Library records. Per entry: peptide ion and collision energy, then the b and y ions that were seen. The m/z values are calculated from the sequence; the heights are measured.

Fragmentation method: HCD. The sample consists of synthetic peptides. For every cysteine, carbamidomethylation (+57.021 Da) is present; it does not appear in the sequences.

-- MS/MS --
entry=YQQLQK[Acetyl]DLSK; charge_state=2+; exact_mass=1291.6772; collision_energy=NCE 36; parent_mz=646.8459
mz;Relative;ion
292.129;100;b2
632.361;74;y5
873.504;61;y7
462.256;51;y4
234.145;50;y2
760.420;48;y6
1001.563;41;y8
347.229;40;y3
420.188;26;b3
147.113;25;y1

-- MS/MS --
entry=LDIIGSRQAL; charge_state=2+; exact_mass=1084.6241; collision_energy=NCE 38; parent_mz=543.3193
mz;Relative;ion
631.352;100;y6
744.436;54;y7
229.118;35;b2
857.520;15;y8
342.202;12;b3
972.547;11;y9
574.331;9;y5
132.102;3;y1
487.299;3;y4
203.139;1;y2
331.198;1;y3
755.441;1;b7

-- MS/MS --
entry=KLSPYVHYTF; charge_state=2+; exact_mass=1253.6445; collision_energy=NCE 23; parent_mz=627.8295
mz;Relative;ion
545.290;100;b9++
494.766;49;b8++
1013.473;40;y8
567.256;30;y4
825.462;30;b7
267.134;26;y2
926.441;26;y7
413.235;25;b7++
688.403;24;b6
988.525;21;b8
1126.557;18;y9
242.186;17;b2
329.218;17;b3
430.197;11;y3
166.086;8;y1
666.325;5;y5
589.334;4;b5
507.240;3;y8++
829.388;2;y6
463.724;1;y7++
1089.573;1;b9

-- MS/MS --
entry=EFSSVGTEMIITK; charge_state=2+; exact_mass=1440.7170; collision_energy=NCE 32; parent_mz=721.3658
mz;Relative;ion
892.481;100;y8
1165.613;33;y11
361.245;25;y3
991.549;22;y9
1078.581;19;y10
248.160;17;y2
835.459;15;y7
147.113;14;y1
277.118;13;b2
734.412;11;y6
474.329;10;y4
605.369;6;y5
364.150;4;b3

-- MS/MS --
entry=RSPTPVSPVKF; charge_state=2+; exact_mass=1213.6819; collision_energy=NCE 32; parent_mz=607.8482
mz;Relative;ion
921.515;100;b9
725.394;61;b7
294.181;51;y2
638.362;24;b6
442.241;23;b4
166.086;13;y1
490.302;13;y4
411.727;9;b8++
577.334;6;y5
363.201;5;b7++
525.309;3;b10++
822.447;3;b8
244.140;2;b2
1049.610;2;b10

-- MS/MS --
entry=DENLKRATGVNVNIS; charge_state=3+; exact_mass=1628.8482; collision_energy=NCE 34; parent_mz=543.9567
mz;Relative;ion
599.812;100;b11++
706.368;62;b13++
649.347;33;b12++
106.050;28;y1
542.791;22;b10++
359.120;19;b3
219.134;18;y2
245.077;18;b2
472.204;6;b4
493.257;6;b9++
1198.617;6;b11
546.288;5;y5
1084.575;5;b10
756.400;3;b6
827.437;3;b7
464.746;2;b8++
762.910;2;b14++
928.485;2;b8
985.506;2;b9

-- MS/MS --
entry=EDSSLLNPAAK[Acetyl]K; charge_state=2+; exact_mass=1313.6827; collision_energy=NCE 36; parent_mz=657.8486
mz;Relative;ion
556.345;100;y5
317.218;42;y2
670.388;37;y6
388.255;32;y3
783.472;27;y7
245.077;16;b2
459.293;10;y4
147.113;8;y1
896.556;7;y8
332.109;5;b3
983.588;4;y9
1070.620;4;y10
419.141;3;b4
532.225;2;b5

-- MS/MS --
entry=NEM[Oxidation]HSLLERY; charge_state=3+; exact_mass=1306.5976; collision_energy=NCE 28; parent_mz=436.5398
mz;Relative;ion
580.309;100;y4
467.225;89;y3
780.425;38;y6
532.763;27;y8++
182.081;20;y1
693.393;19;y5
459.246;18;y7++
338.182;15;y2
290.658;13;y4++
597.285;12;y9++
917.484;7;y7
615.219;4;b5
244.093;3;b2
528.187;3;b4
264.597;2;b4++
308.113;2;b5++
728.303;2;b6